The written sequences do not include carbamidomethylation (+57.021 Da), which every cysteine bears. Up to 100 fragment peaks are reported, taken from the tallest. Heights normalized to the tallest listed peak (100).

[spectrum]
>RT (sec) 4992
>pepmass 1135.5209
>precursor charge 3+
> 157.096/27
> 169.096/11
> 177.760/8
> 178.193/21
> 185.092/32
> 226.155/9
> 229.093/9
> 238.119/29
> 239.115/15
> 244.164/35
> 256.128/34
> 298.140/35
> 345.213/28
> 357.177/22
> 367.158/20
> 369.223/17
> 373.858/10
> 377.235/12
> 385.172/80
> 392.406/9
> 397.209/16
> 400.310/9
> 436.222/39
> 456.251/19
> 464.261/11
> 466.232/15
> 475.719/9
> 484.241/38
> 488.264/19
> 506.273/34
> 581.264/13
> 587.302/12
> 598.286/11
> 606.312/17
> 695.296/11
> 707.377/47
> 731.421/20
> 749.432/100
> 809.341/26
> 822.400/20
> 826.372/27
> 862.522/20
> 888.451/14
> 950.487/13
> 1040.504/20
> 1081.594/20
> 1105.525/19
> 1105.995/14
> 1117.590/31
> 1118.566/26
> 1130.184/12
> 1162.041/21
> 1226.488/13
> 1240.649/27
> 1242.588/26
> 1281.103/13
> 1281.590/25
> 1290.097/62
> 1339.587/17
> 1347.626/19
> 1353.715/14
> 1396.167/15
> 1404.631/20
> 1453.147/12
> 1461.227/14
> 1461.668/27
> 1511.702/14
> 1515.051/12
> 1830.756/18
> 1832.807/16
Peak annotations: y2 = 244.164, y3 = 345.213, y7 = 749.432, y8 = 862.522, y11 = 1240.649, y12 = 1353.715, y19^2+ = 1040.504, y23^2+ = 1290.097, b2 = 185.092, b3 = 256.128, b4 = 385.172, b5 = 484.241, b6 = 598.286, b8 = 826.372, y2-18 = 226.155, y4-18 = 464.261, y7-18 = 731.421, y23-18^2+ = 1281.103, y23-17^2+ = 1281.590, b3-18 = 238.119, b4-18 = 367.158, b5-18 = 466.232, b6-17 = 581.264, b7-17 = 695.296, b8-17 = 809.341, b27-18^2+ = 1453.147, a2 = 157.096, a4 = 357.177, internal PA = 169.096, internal NN = 229.093, internal HT = 239.115, internal PAE = 298.140, internal PAEV = 397.209, internal PGLHT = 506.273
Proposed peptide: SPAEVNNNPCLENNGGCSHLCFALPGLHTPK
P(correct): 90%
Calculated monoisotopic mass: 3403.5496 Da
Error: -2.6 ppm
Matched intensity: 58%
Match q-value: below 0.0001
Protein match: Low-density lipoprotein receptor-related protein 2 (LRP2, P98164)
Residues: 2337-2367
Precursor neutral mass: 3403.541 Da
Residues whose order the peaks leave open: S1-P2, P9-E12, N13-H19, C21-A23, P25-H28, P30-K31

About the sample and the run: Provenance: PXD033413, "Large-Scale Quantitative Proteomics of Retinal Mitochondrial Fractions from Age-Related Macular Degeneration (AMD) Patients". The origin of the sample is Homo sapiens. Recorded for this sample: material: retinal pigment epithelium, organelle-enriched fraction; clinical group: no AMD (Minnesota Grading System stage 1). The enzyme used for digestion was trypsin. MS/MS acquired on Orbitrap Fusion Lumos.